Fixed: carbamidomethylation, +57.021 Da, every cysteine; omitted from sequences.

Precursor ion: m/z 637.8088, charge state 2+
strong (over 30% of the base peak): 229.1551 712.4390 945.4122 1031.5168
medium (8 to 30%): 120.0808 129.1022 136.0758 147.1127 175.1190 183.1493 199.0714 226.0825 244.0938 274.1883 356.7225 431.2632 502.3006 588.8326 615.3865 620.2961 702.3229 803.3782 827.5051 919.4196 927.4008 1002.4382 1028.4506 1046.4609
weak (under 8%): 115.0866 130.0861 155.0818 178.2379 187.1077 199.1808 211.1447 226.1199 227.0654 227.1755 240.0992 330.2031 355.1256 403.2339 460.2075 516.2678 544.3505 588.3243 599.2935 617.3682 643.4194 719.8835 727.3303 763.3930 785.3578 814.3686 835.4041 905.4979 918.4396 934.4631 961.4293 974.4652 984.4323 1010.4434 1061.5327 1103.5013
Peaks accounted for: 229.1551 y2; 1031.5168 y9; 945.4122 b8; 1046.4609 b9; 1028.4506 b9-H2O; 927.4008 b8-H2O; 120.0808 immonium F; 226.0825 b2-H2O; 244.0938 b2; 702.3229 internal PGREFD; 227.0654 b2-NH3; 330.2031 y3; 516.2678 y9++; 211.1447 y2-H2O; 155.0818 internal PG; 934.4631 y8
Top candidate: ENPGREFDTPL - 90%
Monoisotopic mass: 1273.5939 Da
Backbone bonds with an ion: 4 of 10
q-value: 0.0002
Neutral mass: 1273.603 Da
Order not fixed by the main ion series: E1-N2, G4-D8, P10-L11

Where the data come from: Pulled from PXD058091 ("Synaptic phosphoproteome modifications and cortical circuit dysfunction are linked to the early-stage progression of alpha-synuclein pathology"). organism=Mus musculus. Digestion enzyme: trypsin. Fragmentation was carried out by HCD, with Orbitrap Fusion Lumos as the instrument.